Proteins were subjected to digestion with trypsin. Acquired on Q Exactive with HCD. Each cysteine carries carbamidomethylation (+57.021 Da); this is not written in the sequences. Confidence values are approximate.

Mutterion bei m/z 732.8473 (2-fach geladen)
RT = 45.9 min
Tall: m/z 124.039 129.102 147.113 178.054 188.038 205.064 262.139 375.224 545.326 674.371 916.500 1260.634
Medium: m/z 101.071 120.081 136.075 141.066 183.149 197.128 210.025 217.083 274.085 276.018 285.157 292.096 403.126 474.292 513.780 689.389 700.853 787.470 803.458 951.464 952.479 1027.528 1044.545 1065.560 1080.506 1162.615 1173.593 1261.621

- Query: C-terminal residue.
  That is lysine (K).

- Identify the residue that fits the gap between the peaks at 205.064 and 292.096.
  The residue matching the gap of 87.032 is serine (S), residue mass 87.032.

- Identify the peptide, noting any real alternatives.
  GM(+15.99)SEQEIEAVLDK, 0.99

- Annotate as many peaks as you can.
  imm. Q = 101.071; y1-H2O = 129.102; b2-CH4SO = 141.066; y1 = 147.113; b2 = 205.064; internal SE = 217.083; y2 = 262.139; b3-H2O = 274.085; b3 = 292.096; y3 = 375.224; b4-H2O = 403.126; y4 = 474.292; y9-H2O²⁺ = 513.780; y5 = 545.326; y6 = 674.371; prec-CH4SO²⁺ = 700.853; y8 = 916.500; y9-NH3 = 1027.528; y10 = 1173.593; y11 = 1260.634

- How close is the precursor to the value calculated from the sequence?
  m/z calculated: 732.8480. Resulting error: -0.9 ppm.

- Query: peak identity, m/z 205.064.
  The peak at m/z 205.064 is assigned to b2, which represents the first 2 residues (GM), charge 1+.

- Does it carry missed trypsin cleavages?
  No, none.

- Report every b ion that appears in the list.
  b2 and b3.